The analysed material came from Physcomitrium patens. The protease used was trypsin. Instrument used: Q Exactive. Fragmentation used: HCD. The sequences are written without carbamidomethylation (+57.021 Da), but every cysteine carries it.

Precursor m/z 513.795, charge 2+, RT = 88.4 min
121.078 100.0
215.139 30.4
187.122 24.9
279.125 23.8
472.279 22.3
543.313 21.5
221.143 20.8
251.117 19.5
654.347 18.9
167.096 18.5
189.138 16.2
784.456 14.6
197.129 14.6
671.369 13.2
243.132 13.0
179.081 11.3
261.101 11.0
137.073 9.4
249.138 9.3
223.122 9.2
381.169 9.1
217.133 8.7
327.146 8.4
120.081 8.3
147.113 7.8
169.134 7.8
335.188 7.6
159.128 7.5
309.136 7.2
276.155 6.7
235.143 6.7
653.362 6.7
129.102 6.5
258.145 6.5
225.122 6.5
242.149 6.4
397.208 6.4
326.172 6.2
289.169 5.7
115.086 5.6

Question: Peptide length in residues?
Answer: Peptide length = 9 residues.

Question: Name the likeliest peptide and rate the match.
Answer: ELIQAPVEK
Conf.: firm, 99%

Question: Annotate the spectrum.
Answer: 215.139: a2+, 472.279: y4+, 543.313: y5+, 654.347: y6-NH3+, 784.456: y7+, 671.369: y6+, 243.132: b2+, 147.113: y1+, 276.155: y2+, 653.362: y6-H2O+, 129.102: y1-H2O+, 258.145: y2-H2O+, 225.122: b2-H2O+, 397.208: int(APVE), 326.172: int(PVE)

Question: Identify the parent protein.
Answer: Chalcone-flavonone isomerase family protein (LOC112277939, A9T3E4), residues 81 to 89.